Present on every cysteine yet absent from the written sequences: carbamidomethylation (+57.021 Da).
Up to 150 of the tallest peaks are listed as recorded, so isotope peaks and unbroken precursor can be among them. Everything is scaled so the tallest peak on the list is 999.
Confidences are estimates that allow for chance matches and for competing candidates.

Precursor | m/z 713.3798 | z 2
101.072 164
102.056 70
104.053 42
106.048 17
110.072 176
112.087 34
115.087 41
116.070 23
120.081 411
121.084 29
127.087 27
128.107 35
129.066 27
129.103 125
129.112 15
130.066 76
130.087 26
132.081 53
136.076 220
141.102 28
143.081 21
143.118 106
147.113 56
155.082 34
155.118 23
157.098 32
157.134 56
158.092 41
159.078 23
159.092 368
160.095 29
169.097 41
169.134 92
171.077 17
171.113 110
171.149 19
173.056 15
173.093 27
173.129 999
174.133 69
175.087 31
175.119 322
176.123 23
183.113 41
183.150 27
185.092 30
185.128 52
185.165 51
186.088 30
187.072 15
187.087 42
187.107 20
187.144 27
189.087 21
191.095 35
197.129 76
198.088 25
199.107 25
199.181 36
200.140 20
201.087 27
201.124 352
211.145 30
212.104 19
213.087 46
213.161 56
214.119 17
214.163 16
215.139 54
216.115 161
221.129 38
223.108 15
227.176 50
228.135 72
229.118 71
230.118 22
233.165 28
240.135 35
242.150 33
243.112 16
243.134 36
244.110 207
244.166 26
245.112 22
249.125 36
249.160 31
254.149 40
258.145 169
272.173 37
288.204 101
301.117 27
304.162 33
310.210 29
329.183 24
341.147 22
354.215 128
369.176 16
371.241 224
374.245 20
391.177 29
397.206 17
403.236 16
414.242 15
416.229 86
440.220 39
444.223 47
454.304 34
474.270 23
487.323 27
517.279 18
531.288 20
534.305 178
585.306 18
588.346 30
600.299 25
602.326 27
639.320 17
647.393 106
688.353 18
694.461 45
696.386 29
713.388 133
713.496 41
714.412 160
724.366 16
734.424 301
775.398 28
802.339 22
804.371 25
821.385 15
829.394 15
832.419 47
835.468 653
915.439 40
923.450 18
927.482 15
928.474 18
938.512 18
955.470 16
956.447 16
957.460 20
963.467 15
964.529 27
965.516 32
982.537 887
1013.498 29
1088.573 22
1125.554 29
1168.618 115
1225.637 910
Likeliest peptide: TVGWFTSLYPVR 0.99
Modified residues: none; Precursor mass error: -0.1 ppm; Bond coverage: 9 of 11; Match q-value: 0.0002; Taxon: Streptomyces rimosus
Assigned peaks:
112.087 → imm(R-NH3)
120.081 → imm(F)
121.084 → imm(F) iso1
129.103 → internal VG-CO
129.112 → imm(R)
136.076 → imm(Y)
157.098 → internal VG
158.092 → y1-NH3
159.092 → imm(W)
160.095 → imm(W) iso1
169.134 → internal PV-CO
171.077 → internal TS-H2O
173.129 → a2
174.133 → a2 iso1
175.119 → y1
176.123 → y1 iso1
183.113 → b2-H2O
189.087 → internal TS
197.129 → internal PV
201.124 → b2
216.115 → internal GW-CO
221.129 → internal FT-CO
240.135 → b3-H2O
244.110 → internal GW
245.112 → internal GW iso1
249.125 → internal FT
258.145 → b3
354.215 → y3-NH3
371.241 → y3
391.177 → internal GWF
416.229 → a4
444.223 → b4
517.279 → y4-NH3
534.305 → y4
647.393 → y5
734.424 → y6
835.468 → y7
964.529 → y8-H2O
965.516 → y8-NH3
982.537 → y8
1168.618 → y9
1225.637 → y10

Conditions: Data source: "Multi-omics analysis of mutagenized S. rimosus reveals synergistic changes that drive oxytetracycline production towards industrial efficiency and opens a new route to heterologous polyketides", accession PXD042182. Sample organism: Streptomyces rimosus subsp. rimosus. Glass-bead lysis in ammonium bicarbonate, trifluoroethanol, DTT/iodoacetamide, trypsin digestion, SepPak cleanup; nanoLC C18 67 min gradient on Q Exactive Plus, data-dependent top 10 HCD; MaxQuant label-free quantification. Conditions of this sample: material: cells. Proteins were subjected to digestion with trypsin. Where isotope peaks gave a fragment's charge, it was converted to its singly charged m/z.